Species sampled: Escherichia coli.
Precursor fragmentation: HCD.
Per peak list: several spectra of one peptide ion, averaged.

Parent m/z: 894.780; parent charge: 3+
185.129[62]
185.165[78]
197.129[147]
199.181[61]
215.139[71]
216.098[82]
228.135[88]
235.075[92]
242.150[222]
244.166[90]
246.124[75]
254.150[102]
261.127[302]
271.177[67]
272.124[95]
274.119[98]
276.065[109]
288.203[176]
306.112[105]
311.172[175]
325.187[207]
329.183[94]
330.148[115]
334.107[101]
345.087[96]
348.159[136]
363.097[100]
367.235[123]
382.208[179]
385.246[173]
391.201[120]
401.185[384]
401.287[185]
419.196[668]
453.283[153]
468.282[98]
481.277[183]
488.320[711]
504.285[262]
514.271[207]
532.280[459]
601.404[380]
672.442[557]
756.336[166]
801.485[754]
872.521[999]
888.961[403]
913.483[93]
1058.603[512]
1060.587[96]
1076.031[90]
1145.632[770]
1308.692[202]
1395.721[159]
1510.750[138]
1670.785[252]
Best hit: LM(ox)SAIPLNGVC(cam)DSYSWAEAISLLR (prob. 99%)
PTMs: oxidation on M2 and carbamidomethylation on C11; Formula: C118H188N30O37S2; Share of listed intensity explained: 84%; Protein: Uridylate kinase (pyrH, P0A7E9); Taxon: Escherichia coli; Stretches of unproven order: L1-M2, P6-G9, L23-R24
Peak annotations:
  872.52 y8
  1145.63 y10
  801.49 y7
  488.32 y4
  419.20 b4
  672.44 y6
  1058.60 y9
  532.28 b5
  401.19 b4-H2O
  601.40 y5
  261.13 b2
  504.29 a5
  1670.79 y14
  514.27 b5-H2O
  325.19 int(PLN)
  1308.69 y11
  401.29 y3
  481.28 int(PLNGV)
  382.21 int(PLNG)
  288.20 y2
  385.25 int(AISL)
  1395.72 y12
  197.13 b2-CH4SO
  1510.75 y13
  348.16 b3
  391.20 a4
  330.15 b3-H2O
  276.07 int(C(cam)D)
  306.11 int(M(ox)SA)
  363.10 int(C(cam)DS)
  468.28 b5-CH4SO
  274.12 int(SW)
  345.09 int(C(cam)DS-H2O)
  272.12 int(AEA)
  913.48 b9
  235.08 int(M(ox)S)
  1076.03 y19²⁺
  228.14 int(LN)
  246.12 int(SW-CO)
  271.18 y2-NH3
  185.13 int(AI)